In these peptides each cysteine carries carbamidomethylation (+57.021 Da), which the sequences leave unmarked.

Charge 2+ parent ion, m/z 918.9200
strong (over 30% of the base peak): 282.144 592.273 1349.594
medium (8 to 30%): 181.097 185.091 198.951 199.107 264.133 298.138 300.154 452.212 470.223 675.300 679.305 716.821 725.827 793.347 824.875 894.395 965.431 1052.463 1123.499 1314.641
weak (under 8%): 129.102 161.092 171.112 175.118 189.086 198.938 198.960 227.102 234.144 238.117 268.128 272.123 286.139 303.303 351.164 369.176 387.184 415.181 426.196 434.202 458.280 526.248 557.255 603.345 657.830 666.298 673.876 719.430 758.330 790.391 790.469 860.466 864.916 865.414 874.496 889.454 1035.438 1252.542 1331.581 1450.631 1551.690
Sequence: TSPTTPEASATNSPCTSK
Probability: 90%
Modifications: only the fixed ones
Elemental formula: C73H121N21O32S
Precursor mass error: +2.6 ppm
Matched intensity: 75%
Cleavages seen: 13 of 17
Source protein: Chromodomain-helicase-DNA-binding protein 3 (CHD3, Q12873)
Protein positions: 1537-1554
Species: Homo sapiens
Observed mass: 1835.825 Da
Interpreted peaks: 129.102 -> y1-H2O; 161.092 -> a2; 171.112 -> int PT-CO; 181.097 -> int PT-H2O; 185.091 -> int SP; 189.086 -> b2; 199.107 -> int PT; 227.102 -> int PE; 234.144 -> y2; 268.128 -> b3-H2O; 282.144 -> int PTT-H2O; 286.139 -> b3; 298.138 -> int PEA; 300.154 -> int PTT; 369.176 -> b4-H2O; 387.184 -> b4; 470.223 -> b5-H2O; 526.248 -> int PTTPE; 557.255 -> int PEASAT; 592.273 -> y5; 666.298 -> y13-H2O²⁺; 675.300 -> y13²⁺; 679.305 -> y6; 716.821 -> y14-H2O²⁺; 725.827 -> y14²⁺; 793.347 -> y7; 824.875 -> y16²⁺; 894.395 -> y8; 965.431 -> y9; 1035.438 -> y10-NH3; 1052.463 -> y10; 1123.499 -> y11; 1252.542 -> y12; 1331.581 -> y13-H2O; 1349.594 -> y13; 1450.631 -> y14; 1551.690 -> y15

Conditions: The origin of the sample is Homo sapiens. Recorded for this sample: strain: HEK293; material: cells; extract: total proteome; method: SILAC labelling; fraction: 11. Proteins were subjected to digestion with trypsin. Precursor fragmentation: HCD.